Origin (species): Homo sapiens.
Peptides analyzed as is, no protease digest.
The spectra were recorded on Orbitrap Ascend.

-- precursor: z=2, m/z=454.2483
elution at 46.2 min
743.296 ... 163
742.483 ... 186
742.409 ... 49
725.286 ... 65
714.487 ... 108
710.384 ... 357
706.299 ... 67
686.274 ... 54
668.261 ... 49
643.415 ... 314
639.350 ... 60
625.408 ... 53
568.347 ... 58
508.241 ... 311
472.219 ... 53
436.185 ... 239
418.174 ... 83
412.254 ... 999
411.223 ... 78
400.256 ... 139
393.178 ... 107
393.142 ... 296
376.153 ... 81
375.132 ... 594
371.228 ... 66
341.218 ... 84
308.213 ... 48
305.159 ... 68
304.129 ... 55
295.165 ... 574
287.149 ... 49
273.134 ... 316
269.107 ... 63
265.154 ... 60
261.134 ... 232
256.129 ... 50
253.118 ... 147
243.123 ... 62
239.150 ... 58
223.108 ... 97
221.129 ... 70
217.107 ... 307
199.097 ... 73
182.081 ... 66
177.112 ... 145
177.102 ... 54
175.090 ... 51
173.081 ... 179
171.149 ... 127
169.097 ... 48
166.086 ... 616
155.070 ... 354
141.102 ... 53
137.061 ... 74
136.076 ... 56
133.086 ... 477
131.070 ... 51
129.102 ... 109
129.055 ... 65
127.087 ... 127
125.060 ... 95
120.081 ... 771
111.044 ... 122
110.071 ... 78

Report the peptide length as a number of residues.
Number of residues: 9.

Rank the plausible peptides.
SKALPASSF
Match confidence: confident

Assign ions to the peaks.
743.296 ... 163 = unassigned
742.483 ... 186 = unassigned
742.409 ... 49 = b8
725.286 ... 65 = unassigned
714.487 ... 108 = unassigned
710.384 ... 357 = unassigned
706.299 ... 67 = unassigned
686.274 ... 54 = unassigned
668.261 ... 49 = unassigned
643.415 ... 314 = unassigned
639.350 ... 60 = unassigned
625.408 ... 53 = unassigned
568.347 ... 58 = b6
508.241 ... 311 = y5
472.219 ... 53 = unassigned
436.185 ... 239 = unassigned
418.174 ... 83 = unassigned
412.254 ... 999 = unassigned
411.223 ... 78 = unassigned
400.256 ... 139 = b4
393.178 ... 107 = y4-H2O
393.142 ... 296 = unassigned
376.153 ... 81 = unassigned
375.132 ... 594 = unassigned
371.228 ... 66 = unassigned
341.218 ... 84 = unassigned
308.213 ... 48 = unassigned
305.159 ... 68 = unassigned
304.129 ... 55 = unassigned
295.165 ... 574 = unassigned
287.149 ... 49 = unassigned
273.134 ... 316 = unassigned
269.107 ... 63 = unassigned
265.154 ... 60 = unassigned
261.134 ... 232 = unassigned
256.129 ... 50 = int. PAS
253.118 ... 147 = y2
243.123 ... 62 = unassigned
239.150 ... 58 = unassigned
223.108 ... 97 = unassigned
221.129 ... 70 = unassigned
217.107 ... 307 = unassigned
199.097 ... 73 = unassigned
182.081 ... 66 = unassigned
177.112 ... 145 = unassigned
177.102 ... 54 = unassigned
175.090 ... 51 = unassigned
173.081 ... 179 = unassigned
171.149 ... 127 = unassigned
169.097 ... 48 = unassigned
166.086 ... 616 = y1
155.070 ... 354 = unassigned
141.102 ... 53 = unassigned
137.061 ... 74 = unassigned
136.076 ... 56 = unassigned
133.086 ... 477 = unassigned
131.070 ... 51 = unassigned
129.102 ... 109 = unassigned
129.055 ... 65 = unassigned
127.087 ... 127 = unassigned
125.060 ... 95 = unassigned
120.081 ... 771 = immonium F
111.044 ... 122 = unassigned
110.071 ... 78 = unassigned

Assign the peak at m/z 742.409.
Peak at m/z 742.409, assigned b8: the first 8 residues (SKALPASS), charge 1+.

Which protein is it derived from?
Transcription factor 20 (TCF20, Q9UGU0), residues 1679 to 1687.

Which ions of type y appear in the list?
y1, y2 and y5.